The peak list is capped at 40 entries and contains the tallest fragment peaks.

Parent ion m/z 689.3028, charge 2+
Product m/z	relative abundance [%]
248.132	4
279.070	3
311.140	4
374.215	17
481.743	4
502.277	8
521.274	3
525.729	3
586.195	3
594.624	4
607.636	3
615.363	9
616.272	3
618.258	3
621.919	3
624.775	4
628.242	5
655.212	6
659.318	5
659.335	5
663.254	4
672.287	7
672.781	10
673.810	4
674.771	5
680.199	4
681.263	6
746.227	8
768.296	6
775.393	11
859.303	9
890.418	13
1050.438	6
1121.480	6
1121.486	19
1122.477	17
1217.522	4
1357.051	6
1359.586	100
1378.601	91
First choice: QQAC(cam)N(deam)C(cam)IQGAAR (almost certain, 99%)
Calculated mass: 1376.5925 Da; Error: -1.1 ppm; Explained intensity: 22%; Cleavages seen: 7 of 11; Precursor neutral mass: 1376.591 Da; Order taken from the database: G9-R12
What each peak is: 374.215 = y4; 890.418 = y8; 775.393 = y7; 859.303 = b7-NH3; 615.363 = y6; 746.227 = b6-NH3; 502.277 = y5; 1121.480 = y10; 1050.438 = y9; 311.140 = b3-NH3; 525.729 = y9++; 586.195 = b5-NH3

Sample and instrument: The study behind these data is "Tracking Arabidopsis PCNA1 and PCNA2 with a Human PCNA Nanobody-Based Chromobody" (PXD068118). Material from Arabidopsis thaliana was analysed. Sample conditions: material: flower buds; genotype: pPCNA1-PCNA1-TagRFP expressing; treatment: pull-down with RFP-Trap; extract: formaldehyde cross-linked RFP-Trap immunoprecipitate. Digestion protease: trypsin. For these measurements the instrument was timsTOF Pro 2.